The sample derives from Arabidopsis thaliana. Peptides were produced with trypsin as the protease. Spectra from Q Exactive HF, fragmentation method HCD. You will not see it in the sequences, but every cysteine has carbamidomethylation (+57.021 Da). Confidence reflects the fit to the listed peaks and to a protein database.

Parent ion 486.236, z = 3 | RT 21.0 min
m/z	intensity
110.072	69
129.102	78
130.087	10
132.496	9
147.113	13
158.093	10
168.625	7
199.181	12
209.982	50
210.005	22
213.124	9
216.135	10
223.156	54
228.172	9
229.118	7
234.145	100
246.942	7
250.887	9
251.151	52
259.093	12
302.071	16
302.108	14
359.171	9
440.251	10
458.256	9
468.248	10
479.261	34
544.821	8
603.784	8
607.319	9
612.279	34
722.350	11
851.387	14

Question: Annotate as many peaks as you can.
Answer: 110.072 = imm H; 129.102 = y_1-H2O; 130.087 = y_1-NH3; 147.113 = y_1; 216.135 = y_2-H2O; 223.156 = a_2; 229.118 = int(ID); 234.145 = y_2; 251.151 = b_2; 359.171 = y_6-H2O^2; 479.261 = b_4; 603.784 = y_10^2; 607.319 = b_5; 612.279 = b_10^2; 722.350 = b_6; 851.387 = b_7

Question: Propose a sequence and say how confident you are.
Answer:
1. HLIDQDEKEDSK (0.99)

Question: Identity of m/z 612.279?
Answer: Identity of m/z 612.279: b_10^2 - the first 10 residues (HLIDQDEKED), charge 2+.

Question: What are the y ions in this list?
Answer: y1, y2 and y10.

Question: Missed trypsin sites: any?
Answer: Number missed: 1, directly after K8.

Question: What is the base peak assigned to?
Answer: The peak at m/z 234.145 belongs to y_2, i.e. the last 2 residues (SK), charge 1+.